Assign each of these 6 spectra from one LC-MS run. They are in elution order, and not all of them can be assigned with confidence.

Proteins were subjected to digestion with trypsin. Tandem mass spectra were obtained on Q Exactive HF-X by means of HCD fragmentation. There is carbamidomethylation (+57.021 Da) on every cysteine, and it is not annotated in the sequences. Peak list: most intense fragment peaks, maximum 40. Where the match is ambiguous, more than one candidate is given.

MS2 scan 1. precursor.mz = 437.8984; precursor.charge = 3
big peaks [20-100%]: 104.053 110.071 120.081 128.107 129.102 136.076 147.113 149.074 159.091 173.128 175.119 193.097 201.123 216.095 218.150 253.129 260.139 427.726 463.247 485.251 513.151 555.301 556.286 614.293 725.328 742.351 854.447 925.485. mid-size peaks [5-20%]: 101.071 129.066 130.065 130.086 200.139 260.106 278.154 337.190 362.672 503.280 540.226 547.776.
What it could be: unidentified

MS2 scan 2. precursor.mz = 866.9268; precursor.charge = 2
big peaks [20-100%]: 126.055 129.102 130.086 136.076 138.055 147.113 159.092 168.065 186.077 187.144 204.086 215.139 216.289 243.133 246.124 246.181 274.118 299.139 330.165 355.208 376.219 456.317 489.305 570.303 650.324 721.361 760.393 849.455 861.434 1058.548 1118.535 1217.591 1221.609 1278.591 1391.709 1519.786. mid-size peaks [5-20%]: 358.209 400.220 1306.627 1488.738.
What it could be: no peptide assigned

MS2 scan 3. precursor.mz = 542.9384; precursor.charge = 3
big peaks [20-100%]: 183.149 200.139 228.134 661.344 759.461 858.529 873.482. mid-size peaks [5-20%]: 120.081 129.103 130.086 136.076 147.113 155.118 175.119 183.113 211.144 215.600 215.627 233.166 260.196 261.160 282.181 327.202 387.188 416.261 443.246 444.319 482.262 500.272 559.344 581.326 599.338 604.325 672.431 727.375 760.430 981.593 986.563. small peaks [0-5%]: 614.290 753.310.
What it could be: {"IFMSCNLVGGMLQR via the M+1 peak": "90%"}
Formula: C69H116N20O19S3
Share of listed intensity explained: 19%
Fragment matches:
- 120.081: Imm-F
- 175.119: y1
- 233.166: a2
- 261.160: b2
- 327.202: internal-NLV
- 416.261: y3
- 604.325: y5
- 661.344: y6
- 753.310: b6

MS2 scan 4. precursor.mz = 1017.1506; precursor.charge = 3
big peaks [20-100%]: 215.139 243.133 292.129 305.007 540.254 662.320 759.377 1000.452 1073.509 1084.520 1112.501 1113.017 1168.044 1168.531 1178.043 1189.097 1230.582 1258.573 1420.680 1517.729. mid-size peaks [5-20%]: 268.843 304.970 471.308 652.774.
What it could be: {"EIYQYQGAATYENPPHIYALADSMFR via the M+1 peak": "40%", "EIYQYQGAATYEN(deam)PPHIYALADSMFR": "15%"}
Fragment matches (best match):
- 215.139: a2
- 243.133: b2
- 540.254: y4
- 662.320: y11^2+
- 759.377: y13^2+
- 1073.509: y9
- 1112.501: y20^2+
- 1168.044: y21-NH3^2+
- 1420.680: y12
- 1517.729: y13

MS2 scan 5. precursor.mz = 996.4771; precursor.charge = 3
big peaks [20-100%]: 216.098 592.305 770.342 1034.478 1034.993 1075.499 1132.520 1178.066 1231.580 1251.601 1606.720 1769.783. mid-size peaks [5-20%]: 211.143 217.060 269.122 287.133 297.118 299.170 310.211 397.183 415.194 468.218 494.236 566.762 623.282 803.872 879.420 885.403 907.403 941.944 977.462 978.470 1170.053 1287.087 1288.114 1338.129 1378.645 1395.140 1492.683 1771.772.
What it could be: {"AQNAAFNSINALYNNFVGPAHFESMTR via the M+3 peak": "65%", "AQNAAFN(deam)SINALYNNFVGPAHFESMTR via the M+2 peak": "15%", "AQN(deam)AAFNSINALYNNFVGPAHFESMTR via the M+2 peak": "15%"}
Fragment matches (best match):
- 297.118: b3-NH3
- 299.170: internal-INA
- 494.236: y4
- 566.762: y10^2+
- 623.282: y5
- 770.342: y6
- 803.872: y14^2+
- 885.403: y15^2+
- 907.403: y7
- 941.944: y16^2+
- 977.462: y17^2+
- 1034.478: y18^2+
- 1075.499: y9
- 1132.520: y10
- 1231.580: y11
- 1378.645: y12
- 1492.683: y13
- 1606.720: y14
- 1769.783: y15

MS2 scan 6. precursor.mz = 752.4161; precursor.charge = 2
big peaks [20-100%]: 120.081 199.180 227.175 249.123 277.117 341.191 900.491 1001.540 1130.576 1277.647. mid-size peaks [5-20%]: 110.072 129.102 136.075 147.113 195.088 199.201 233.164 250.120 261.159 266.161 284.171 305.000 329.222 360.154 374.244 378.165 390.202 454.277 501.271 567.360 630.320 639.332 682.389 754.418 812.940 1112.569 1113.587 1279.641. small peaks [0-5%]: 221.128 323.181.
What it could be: unidentified